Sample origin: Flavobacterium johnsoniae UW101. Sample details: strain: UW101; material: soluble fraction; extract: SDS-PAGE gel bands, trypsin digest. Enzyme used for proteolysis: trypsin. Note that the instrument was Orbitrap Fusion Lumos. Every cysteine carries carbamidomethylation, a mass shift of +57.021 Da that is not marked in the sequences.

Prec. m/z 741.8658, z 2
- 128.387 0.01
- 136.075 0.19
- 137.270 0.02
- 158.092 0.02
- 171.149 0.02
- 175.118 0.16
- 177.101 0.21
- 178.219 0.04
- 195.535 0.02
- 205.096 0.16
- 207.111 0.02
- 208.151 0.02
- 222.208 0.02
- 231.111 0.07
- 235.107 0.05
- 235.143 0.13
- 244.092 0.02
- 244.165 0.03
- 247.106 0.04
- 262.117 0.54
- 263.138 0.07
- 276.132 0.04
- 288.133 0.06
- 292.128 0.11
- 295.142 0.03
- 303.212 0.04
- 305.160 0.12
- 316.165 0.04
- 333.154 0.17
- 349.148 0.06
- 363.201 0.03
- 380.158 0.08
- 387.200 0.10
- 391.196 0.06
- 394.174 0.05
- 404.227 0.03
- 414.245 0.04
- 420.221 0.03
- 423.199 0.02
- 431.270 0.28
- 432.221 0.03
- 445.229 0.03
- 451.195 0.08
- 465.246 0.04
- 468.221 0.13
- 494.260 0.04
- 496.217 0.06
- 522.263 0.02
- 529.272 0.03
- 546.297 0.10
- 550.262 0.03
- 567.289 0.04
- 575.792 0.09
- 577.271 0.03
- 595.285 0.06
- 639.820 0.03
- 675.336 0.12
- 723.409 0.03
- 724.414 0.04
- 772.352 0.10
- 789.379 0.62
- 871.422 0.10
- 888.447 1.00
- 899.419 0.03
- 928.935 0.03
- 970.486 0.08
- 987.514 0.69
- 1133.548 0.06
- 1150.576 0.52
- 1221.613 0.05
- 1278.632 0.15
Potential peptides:
1. GFGAYVVNEDQKR	0.99
PTMs: none
Chemical formula: C65H99N19O21
Calculated mass: 1481.7263 Da
Intensity explained: 85%
Cleavages seen: 11 of 12
From protein: L-aspartate oxidase (Fjoh_4056, A5FCK2)
Organism: Flavobacterium johnsoniae
Neutral mass: 1481.717 Da
Identified fragments: 175.118 [y1] | 303.212 [y2] | 431.270 [y3] | 546.297 [y4] | 675.336 [y5] | 789.379 [y6] | 888.447 [y7] | 987.514 [y8] | 494.260 [y8^2+] | 1150.576 [y9] | 575.792 [y9^2+] | 1221.613 [y10] | 1278.632 [y11] | 639.820 [y11^2+] | 205.096 [b2] | 262.117 [b3] | 333.154 [b4] | 496.217 [b5] | 595.285 [b6] | 158.092 [y1-17] | 414.245 [y3-17] | 529.272 [y4-17] | 772.352 [y6-17] | 871.422 [y7-17] | 970.486 [y8-17] | 1133.548 [y9-17] | 577.271 [b6-18] | 177.101 [a2] | 305.160 [a4] | 468.221 [a5] | 567.289 [a6] | 207.111 [int. AY-28] | 235.107 [int. AY] | 235.143 [int. YV-28] | 244.092 [int. NE] | 263.138 [int. YV] | 276.132 [int. FGA] | 292.128 [int. GAY] | 391.196 [int. GAYV] | 136.075 [immonium Y]